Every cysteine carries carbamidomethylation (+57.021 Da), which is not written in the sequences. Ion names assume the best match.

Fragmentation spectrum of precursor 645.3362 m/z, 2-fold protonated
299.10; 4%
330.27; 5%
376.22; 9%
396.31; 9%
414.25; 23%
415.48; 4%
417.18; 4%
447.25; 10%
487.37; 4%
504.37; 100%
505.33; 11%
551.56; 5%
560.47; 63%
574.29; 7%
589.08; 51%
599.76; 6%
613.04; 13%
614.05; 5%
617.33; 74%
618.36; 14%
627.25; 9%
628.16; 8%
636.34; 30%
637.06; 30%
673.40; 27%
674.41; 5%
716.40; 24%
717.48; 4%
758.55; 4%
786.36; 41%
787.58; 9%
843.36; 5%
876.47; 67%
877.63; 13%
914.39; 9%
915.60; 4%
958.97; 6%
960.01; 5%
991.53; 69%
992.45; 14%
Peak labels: b3 = 299.10, y3 = 376.22, b4-H2O = 396.31, b4 = 414.25, y4 = 447.25, y5 = 504.37, y5 M+1 = 505.33, y10 2+ = 560.47, b5 = 574.29, y11 2+ = 589.08, y6 = 617.33, y6 M+1 = 618.36, parent-H2O 2+ = 636.34, b6 = 673.40, b6 M+1 = 674.41, y7 = 716.40, y7 M+1 = 717.48, b7 = 786.36, b8 = 843.36, y8 = 876.47, y8 M+1 = 877.63, b9 = 914.39, y9 = 991.53, y9 M+1 = 992.45
Interpretation: IGKDCVIGANSR, probability 0.99
Modifications: only the fixed ones
Molecular formula: C52H92N18O18S
Precursor error: +1.6 ppm
Bond coverage: 9 of 11
Protein: Bifunctional protein GlmU (glmU, A0A5D0WJR2)
Protein positions: 291-302
Organism: Acetobacterium wieringae
Stretches of unproven order: N10-R12

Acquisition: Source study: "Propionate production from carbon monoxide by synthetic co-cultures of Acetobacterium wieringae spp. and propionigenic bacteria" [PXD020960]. The study's record names Acetobacterium wieringae and Anaerotignum neopropionicum DSM 3847. Experimental condition: strain: Acetobacterium wieringae strain JM + Anaerotignum neopropionicum DSM 3847; material: cell pellet; treatment: carbon monoxide with 20 mM acetate; medium: basal medium with 1 mM formate, 0.1 g/L yeast extract, 20 mM acetate, CO/N2/CO2 (50:30:20) headspace; time: day 4; extract: SDS lysate, in-gel trypsin digest; fraction: gel slice 1. Enzyme used for proteolysis: trypsin. Fragmentation: CID; instrument: LTQ Orbitrap. Expect fragment mass errors of up to 0.5 m/z.